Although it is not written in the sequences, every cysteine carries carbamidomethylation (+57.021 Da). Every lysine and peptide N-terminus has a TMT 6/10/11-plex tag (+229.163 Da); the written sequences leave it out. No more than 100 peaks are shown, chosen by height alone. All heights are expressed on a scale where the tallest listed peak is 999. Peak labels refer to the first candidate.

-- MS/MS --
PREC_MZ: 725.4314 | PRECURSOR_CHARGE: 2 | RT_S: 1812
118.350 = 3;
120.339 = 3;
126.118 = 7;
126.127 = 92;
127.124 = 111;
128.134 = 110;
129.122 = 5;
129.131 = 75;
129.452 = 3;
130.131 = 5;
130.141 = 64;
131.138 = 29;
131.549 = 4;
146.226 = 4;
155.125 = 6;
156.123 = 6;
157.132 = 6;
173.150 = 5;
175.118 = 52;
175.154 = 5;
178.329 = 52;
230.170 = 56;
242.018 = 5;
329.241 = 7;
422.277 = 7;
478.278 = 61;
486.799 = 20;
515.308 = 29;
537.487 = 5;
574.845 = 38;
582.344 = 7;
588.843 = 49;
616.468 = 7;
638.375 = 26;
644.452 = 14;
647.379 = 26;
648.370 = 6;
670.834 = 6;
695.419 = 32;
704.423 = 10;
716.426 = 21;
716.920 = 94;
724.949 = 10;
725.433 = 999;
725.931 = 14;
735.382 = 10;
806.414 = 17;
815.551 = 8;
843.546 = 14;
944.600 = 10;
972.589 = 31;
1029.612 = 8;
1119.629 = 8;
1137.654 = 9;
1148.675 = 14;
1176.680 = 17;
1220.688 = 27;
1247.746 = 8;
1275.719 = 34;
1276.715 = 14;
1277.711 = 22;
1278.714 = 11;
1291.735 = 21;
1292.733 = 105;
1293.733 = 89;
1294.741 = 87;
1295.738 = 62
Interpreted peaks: y1 = 175.118 | y4 = 478.278 | y7 = 735.382 | y8 = 806.414 | y9(2+) = 582.344 | b2 = 644.452 | b5 = 843.546 | b5(2+) = 422.277 | b6 = 972.589 | b6(2+) = 486.799 | b7 = 1029.612 | b7(2+) = 515.308 | b8 = 1176.680 | b8(2+) = 588.843 | b9(2+) = 638.375 | a5 = 815.551 | a6 = 944.600 | precursor-18(2+) = 716.426 | precursor-17(2+) = 716.920 | precursor(2+) = 725.433 | cleaved tag = 230.170 | reporter ion = 126.118 | reporter ion = 126.127 | reporter ion = 127.124 | reporter ion = 128.134 | reporter ion = 129.131 | reporter ion = 130.131 | reporter ion = 130.141 | reporter ion = 131.138 | precursor(2+) isotope = 725.931
Matches:
1. GKAGAEGFVR (confidence 99%)
Modified residues: only the fixed ones | Molecular formula: C59[13C]8H110N16[15N]2O17 | Theoretical neutral mass: 1448.8505 Da | Precursor error: -1.6 ppm | Explained intensity: 73% | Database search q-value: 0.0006 | Source protein: Protein HTATIP2 (HTATIP2, Q9BUP3) | Location: 97-106 | Species: Homo sapiens | Measured neutral mass: 1448.848 Da | Residues whose order the peaks leave open: G4-A5

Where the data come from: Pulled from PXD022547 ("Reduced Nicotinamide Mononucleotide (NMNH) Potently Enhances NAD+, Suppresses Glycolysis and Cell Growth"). The analysed material came from Homo sapiens. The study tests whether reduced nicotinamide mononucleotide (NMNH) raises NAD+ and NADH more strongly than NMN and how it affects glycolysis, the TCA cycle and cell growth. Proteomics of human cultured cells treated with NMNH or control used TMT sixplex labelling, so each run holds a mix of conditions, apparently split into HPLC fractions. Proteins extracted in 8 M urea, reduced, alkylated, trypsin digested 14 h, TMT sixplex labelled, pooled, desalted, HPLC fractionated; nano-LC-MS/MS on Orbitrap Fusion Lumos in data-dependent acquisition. Sample details: material: cultured cells. The protease used was trypsin. Precursors were fragmented using HCD; instrument: Orbitrap Fusion Lumos.